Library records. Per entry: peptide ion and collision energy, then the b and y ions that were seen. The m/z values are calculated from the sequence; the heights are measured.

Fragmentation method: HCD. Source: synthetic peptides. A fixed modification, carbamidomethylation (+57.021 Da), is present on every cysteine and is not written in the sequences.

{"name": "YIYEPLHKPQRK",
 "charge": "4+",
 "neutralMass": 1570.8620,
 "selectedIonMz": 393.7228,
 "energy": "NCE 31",
 "msms": [[147.1128,9,"y(1)"],[264.6663,33,"y(4)++"],[265.1646,19,"y(6)+++"],[277.1547,113,"b(2)"],[328.7137,36,"y(5)++"],[335.2102,222,"y(8)+++"],[397.2432,390,"y(6)++"],[432.5788,22,"y(10)+++"],[440.2180,13,"b(3)"],[453.7852,112,"y(7)++"],[502.3116,1000,"y(8)++"],[528.3253,673,"y(4)"],[566.8329,122,"y(9)++"],[569.2606,17,"b(4)"],[648.3646,200,"y(10)++"],[656.4202,221,"y(5)"],[793.4791,120,"y(6)"],[906.5632,26,"y(7)"],[1003.6160,22,"y(8)"]]}

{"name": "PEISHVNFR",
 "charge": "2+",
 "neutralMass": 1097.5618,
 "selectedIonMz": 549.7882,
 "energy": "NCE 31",
 "msms": [[175.1190,205,"y(1)"],[227.1026,1000,"b(2)"],[322.1874,53,"y(2)"],[336.6824,91,"y(5)++"],[340.1867,189,"b(3)"],[380.1985,166,"y(6)++"],[427.2187,67,"b(4)"],[436.2303,170,"y(3)"],[436.7405,312,"y(7)++"],[501.2618,263,"y(8)++"],[535.2987,240,"y(4)"],[564.2776,82,"b(5)"],[663.3461,72,"b(6)"],[672.3576,412,"y(5)"],[759.3896,810,"y(6)"],[872.4737,635,"y(7)"],[1001.5163,319,"y(8)"]]}

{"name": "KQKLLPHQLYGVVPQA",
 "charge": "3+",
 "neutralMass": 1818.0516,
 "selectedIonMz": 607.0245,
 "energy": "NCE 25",
 "msms": [[218.1135,24,"y(2)"],[315.1663,466,"y(3)"],[414.2347,15,"y(4)"],[487.3007,7,"b(8)++"],[543.8428,12,"b(9)++"],[611.4239,31,"b(5)"],[625.3744,24,"b(10)++"],[653.8851,45,"b(11)++"],[703.4194,287,"b(12)++"],[752.9536,1000,"b(13)++"],[801.4799,21,"b(14)++"],[865.5092,13,"b(15)++"]]}

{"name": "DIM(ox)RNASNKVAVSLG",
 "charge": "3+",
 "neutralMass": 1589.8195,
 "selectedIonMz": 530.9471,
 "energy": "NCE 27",
 "msms": [[189.1234,507,"y(2)"],[229.1183,125,"b(2)"],[276.1554,186,"y(3)"],[323.6525,46,"b(5)++"],[359.1711,123,"b(6)++"],[402.6871,40,"b(7)++"],[459.7085,47,"b(8)++"],[523.7560,82,"b(9)++"],[573.2902,211,"b(10)++"],[608.8088,387,"b(11)++"],[646.2977,109,"b(5)"],[658.3430,302,"b(12)++"],[681.8616,154,"y(13)++"],[701.8590,1000,"b(13)++"],[717.3348,234,"b(6)"],[758.4011,57,"b(14)++"],[787.4672,66,"y(8)"],[804.3669,116,"b(7)"],[874.4993,39,"y(9)"],[918.4098,290,"b(8)"],[1145.5731,35,"b(10)"]]}

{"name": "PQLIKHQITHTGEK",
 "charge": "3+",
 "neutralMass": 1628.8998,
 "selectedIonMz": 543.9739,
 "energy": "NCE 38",
 "msms": [[147.1128,526,"y(1)"],[226.1186,1000,"b(2)"],[333.1768,255,"y(3)"],[339.2027,381,"b(3)"],[434.2245,395,"y(4)"],[452.2867,157,"b(4)"],[525.7700,506,"y(9)++"],[571.2834,253,"y(5)"],[646.3595,147,"y(11)++"],[672.3311,357,"y(6)"],[702.9016,125,"y(12)++"],[766.9308,147,"y(13)++"],[785.4152,317,"y(7)"],[913.4738,217,"y(8)"],[1050.5327,376,"y(9)"],[1178.6277,115,"y(10)"]]}

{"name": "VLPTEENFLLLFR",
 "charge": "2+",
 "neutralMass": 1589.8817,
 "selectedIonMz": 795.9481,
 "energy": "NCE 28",
 "msms": [[175.1190,17,"y(1)"],[213.1598,54,"b(2)"],[310.2125,6,"b(3)"],[322.1874,36,"y(2)"],[435.2714,45,"y(3)"],[548.3555,39,"y(4)"],[641.3455,6,"y(10)++"],[661.4396,35,"y(5)"],[689.8719,1000,"y(11)++"],[746.4139,42,"y(12)++"],[808.5080,22,"y(6)"],[922.5509,37,"y(7)"],[1051.5935,43,"y(8)"],[1180.6361,63,"y(9)"],[1281.6837,45,"y(10)"],[1378.7366,138,"y(11)"]]}

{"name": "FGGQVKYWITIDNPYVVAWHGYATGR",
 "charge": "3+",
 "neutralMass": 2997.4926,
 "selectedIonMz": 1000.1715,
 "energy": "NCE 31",
 "msms": [[175.1190,267,"y(1)"],[205.0972,392,"b(2)"],[333.1881,149,"y(3)"],[381.1881,355,"y(7)++"],[390.1772,342,"b(4)"],[404.2252,137,"y(4)"],[474.2278,240,"y(8)++"],[489.2456,236,"b(5)"],[509.7463,136,"y(9)++"],[559.2805,150,"y(10)++"],[567.2885,176,"y(5)"],[608.8147,166,"y(11)++"],[617.3406,258,"b(6)"],[624.3100,711,"y(6)"],[704.8666,333,"b(12)++"],[738.8727,480,"y(13)++"],[761.3689,967,"y(7)"],[761.8881,151,"b(13)++"],[780.4039,367,"b(7)"],[810.4145,124,"b(14)++"],[853.4077,151,"y(15)++"],[947.4482,816,"y(8)"],[966.4832,296,"b(8)"],[991.0145,146,"b(17)++"],[1018.4854,790,"y(9)"],[1079.5673,253,"b(9)"],[1110.0553,772,"y(19)++"],[1117.5537,1000,"y(10)"],[1216.6129,467,"b(21)++"],[1216.6222,467,"y(11)"],[1255.6344,183,"y(21)++"],[1379.6855,194,"y(12)"],[1384.1870,328,"b(24)++"],[1476.7383,330,"y(13)"],[1522.7689,193,"b(13)"]]}

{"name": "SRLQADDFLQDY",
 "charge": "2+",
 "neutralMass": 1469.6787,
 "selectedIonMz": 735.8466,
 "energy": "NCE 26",
 "msms": [[182.0812,466,"y(1)"],[244.1404,64,"b(2)"],[297.1081,944,"y(2)"],[336.1772,4,"b(6)++"],[357.2245,51,"b(3)"],[393.6907,53,"b(7)++"],[425.1667,476,"y(3)"],[467.2249,314,"b(8)++"],[485.2831,251,"b(4)"],[523.7669,304,"b(9)++"],[538.2507,97,"y(4)"],[556.3202,144,"b(5)"],[587.7962,130,"b(10)++"],[645.3097,224,"b(11)++"],[671.3471,166,"b(6)"],[685.3192,19,"y(5)"],[786.3741,375,"b(7)"],[800.3461,6,"y(6)"],[933.4424,920,"b(8)"],[986.4102,11,"y(8)"],[1046.5265,1000,"b(9)"],[1114.4688,4,"y(9)"],[1174.5851,574,"b(10)"],[1227.5529,7,"y(10)"],[1289.6121,121,"b(11)"]]}

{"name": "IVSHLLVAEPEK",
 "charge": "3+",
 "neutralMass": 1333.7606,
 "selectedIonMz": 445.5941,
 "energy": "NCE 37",
 "msms": [[147.1128,315,"y(1)"],[187.1077,29,"y(3)++"],[213.1598,84,"b(2)"],[276.1554,141,"y(2)"],[373.2082,1000,"y(3)"],[437.2507,248,"b(4)"],[502.2508,43,"y(4)"],[518.2953,53,"y(9)++"],[550.3348,269,"b(5)"],[561.8113,29,"y(10)++"],[573.2878,181,"y(5)"],[672.3563,159,"y(6)"],[762.4872,18,"b(7)"],[785.4404,192,"y(7)"],[898.5244,146,"y(8)"]]}

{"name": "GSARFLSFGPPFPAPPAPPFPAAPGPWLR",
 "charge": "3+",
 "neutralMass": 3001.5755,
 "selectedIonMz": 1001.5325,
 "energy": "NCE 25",
 "msms": [[175.1190,16,"y(1)"],[363.2083,12,"y(6)++"],[372.1990,9,"b(4)"],[434.2454,26,"y(8)++"],[482.7718,26,"y(9)++"],[510.7667,18,"b(10)++"],[519.2674,5,"b(5)"],[556.3060,7,"y(10)++"],[559.2931,28,"b(11)++"],[604.8324,13,"y(11)++"],[632.3515,28,"b(6)"],[632.8273,38,"b(12)++"],[653.3588,667,"y(12)++"],[681.3537,20,"b(13)++"],[688.8773,4,"y(13)++"],[716.8723,54,"b(14)++"],[719.3835,20,"b(7)"],[725.4093,75,"y(6)"],[737.4037,17,"y(14)++"],[765.3986,48,"b(15)++"],[785.9301,1000,"y(15)++"],[796.4464,18,"y(7)"],[813.9250,24,"b(16)++"],[821.4487,7,"y(16)++"],[849.4435,48,"b(17)++"],[866.4519,53,"b(8)"],[869.9750,41,"y(17)++"],[897.9699,21,"b(18)++"],[923.4734,54,"b(9)"],[943.5092,4,"y(18)++"],[946.4963,7,"b(19)++"],[964.5363,116,"y(9)"],[1020.0305,10,"b(20)++"],[1020.5261,18,"b(10)"],[1040.5620,35,"y(20)++"],[1068.5569,4,"b(21)++"],[1069.0728,24,"y(21)++"],[1111.6047,14,"y(10)"],[1117.5789,4,"b(11)"],[1139.5940,9,"b(23)++"],[1142.6069,4,"y(22)++"],[1208.6575,71,"y(11)"],[1242.6650,4,"y(24)++"],[1264.6473,121,"b(12)"],[1305.7102,182,"y(12)"],[1361.7001,8,"b(13)"],[1376.7473,19,"y(13)"],[1414.7393,4,"b(28)++"],[1432.7372,278,"b(14)"],[1473.8002,67,"y(14)"],[1570.8529,75,"y(15)"],[1641.8900,11,"y(16)"],[1697.8799,101,"b(17)"],[1738.9427,15,"y(17)"]]}